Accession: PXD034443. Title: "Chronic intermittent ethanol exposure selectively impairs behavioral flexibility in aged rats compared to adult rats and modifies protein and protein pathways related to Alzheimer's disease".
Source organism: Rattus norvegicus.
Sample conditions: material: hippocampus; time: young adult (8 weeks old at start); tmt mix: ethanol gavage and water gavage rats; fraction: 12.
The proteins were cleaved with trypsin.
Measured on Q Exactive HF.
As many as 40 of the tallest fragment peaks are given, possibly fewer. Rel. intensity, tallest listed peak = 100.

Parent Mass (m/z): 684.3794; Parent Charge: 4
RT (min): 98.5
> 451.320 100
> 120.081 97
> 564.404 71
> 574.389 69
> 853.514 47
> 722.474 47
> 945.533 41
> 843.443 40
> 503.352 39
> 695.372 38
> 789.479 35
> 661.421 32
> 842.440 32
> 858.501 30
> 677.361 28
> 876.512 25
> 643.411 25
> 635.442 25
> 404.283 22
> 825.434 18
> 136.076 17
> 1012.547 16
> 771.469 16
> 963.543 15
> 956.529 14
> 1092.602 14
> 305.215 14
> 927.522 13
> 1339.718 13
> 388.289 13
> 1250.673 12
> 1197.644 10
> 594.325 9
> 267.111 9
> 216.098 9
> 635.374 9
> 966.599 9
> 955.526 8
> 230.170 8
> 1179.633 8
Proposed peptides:
1) (tmtpro)-VVASQSSFSAAAEQTIMSALK(tmtpro) - almost certain
PTMs: a TMTpro tag on the N-terminus and a TMTpro tag on K21 | Chemical formula: C107[13C]14H202N26[15N]4O38S | Theoretical neutral mass: 2733.4868 Da | Precursor error: +0.6 ppm | Source protein: Conserved oligomeric Golgi complex subunit 5 (Cog5, A0A8I6G993) | Protein positions: 563-583 | Taxon: Rattus norvegicus | Neutral mass: 2733.488 Da
Peak annotations:
> 451.320 100 = y1+
> 120.081 97 = imm. F
> 564.404 71 = y2+
> 574.389 69 = b3+
> 853.514 47 = y5+
> 722.474 47 = y4+
> 945.533 41 = b7-H2O+
> 843.443 40 = none
> 503.352 39 = b2+
> 695.372 38 = none
> 789.479 35 = b5+
> 661.421 32 = b4+
> 842.440 32 = none
> 858.501 30 = b6-H2O+
> 677.361 28 = none
> 876.512 25 = b6+
> 643.411 25 = b4-H2O+
> 635.442 25 = y3+
> 404.283 22 = b1+
> 825.434 18 = none
> 136.076 17 = none
> 1012.547 16 = none
> 771.469 16 = b5-H2O+
> 963.543 15 = b7+
> 956.529 14 = none
> 1092.602 14 = b8-H2O+
> 305.215 14 = tag ion
> 927.522 13 = none
> 1339.718 13 = b11+
> 388.289 13 = none
> 1250.673 12 = b10-H2O+
> 1197.644 10 = b9+
> 594.325 9 = none
> 267.111 9 = none
> 216.098 9 = SQ internal
> 635.374 9 = none
> 966.599 9 = y6+
> 955.526 8 = none
> 230.170 8 = none
> 1179.633 8 = b9-H2O+